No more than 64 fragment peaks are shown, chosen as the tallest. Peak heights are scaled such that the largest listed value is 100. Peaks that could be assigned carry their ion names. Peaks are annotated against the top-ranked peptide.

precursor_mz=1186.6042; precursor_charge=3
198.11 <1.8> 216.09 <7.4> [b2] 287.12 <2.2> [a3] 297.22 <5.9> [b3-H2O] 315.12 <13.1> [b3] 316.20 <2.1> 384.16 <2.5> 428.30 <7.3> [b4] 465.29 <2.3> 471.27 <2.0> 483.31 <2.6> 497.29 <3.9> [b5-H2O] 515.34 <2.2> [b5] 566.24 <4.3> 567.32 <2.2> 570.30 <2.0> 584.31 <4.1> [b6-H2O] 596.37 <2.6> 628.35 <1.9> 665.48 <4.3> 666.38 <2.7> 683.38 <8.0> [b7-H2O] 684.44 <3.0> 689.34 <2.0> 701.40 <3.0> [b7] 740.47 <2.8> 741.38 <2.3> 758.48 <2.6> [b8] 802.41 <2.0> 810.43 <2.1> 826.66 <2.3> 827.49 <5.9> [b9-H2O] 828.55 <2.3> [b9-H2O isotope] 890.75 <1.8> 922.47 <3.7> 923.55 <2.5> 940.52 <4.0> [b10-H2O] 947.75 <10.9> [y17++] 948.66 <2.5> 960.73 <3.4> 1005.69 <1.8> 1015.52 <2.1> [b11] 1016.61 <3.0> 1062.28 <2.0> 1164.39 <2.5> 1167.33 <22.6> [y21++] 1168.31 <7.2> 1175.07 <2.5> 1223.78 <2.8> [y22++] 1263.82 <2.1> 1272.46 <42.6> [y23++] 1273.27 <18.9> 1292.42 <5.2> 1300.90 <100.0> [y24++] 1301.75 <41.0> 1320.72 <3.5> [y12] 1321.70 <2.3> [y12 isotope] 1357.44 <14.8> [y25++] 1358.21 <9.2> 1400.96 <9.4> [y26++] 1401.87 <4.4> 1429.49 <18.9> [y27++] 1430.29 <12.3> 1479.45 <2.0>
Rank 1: NTVLSSVGSIGPLPNLDLEESDRPNSTITTSSTR (prob. 90%)
Molecular formula: C148H249N43O58
Calculated monoisotopic mass: 3556.7857 Da
Neutral mass: 3556.791 Da
Stretches of unproven order: N1-T2, S6-V7, P14-D17, L18-D22, R23-R34

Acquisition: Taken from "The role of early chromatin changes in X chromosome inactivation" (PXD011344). Sample origin: Mus musculus. The sample: strain: TX1072 female embryonic stem cell line or derived clone; material: embryonic stem cell nuclear extract; extract: anti-FLAG immunoprecipitation, on-bead digest. enzyme=trypsin. Spectra from Orbitrap Fusion, fragmentation method HCD. Expect fragment mass errors of up to 0.5 m/z.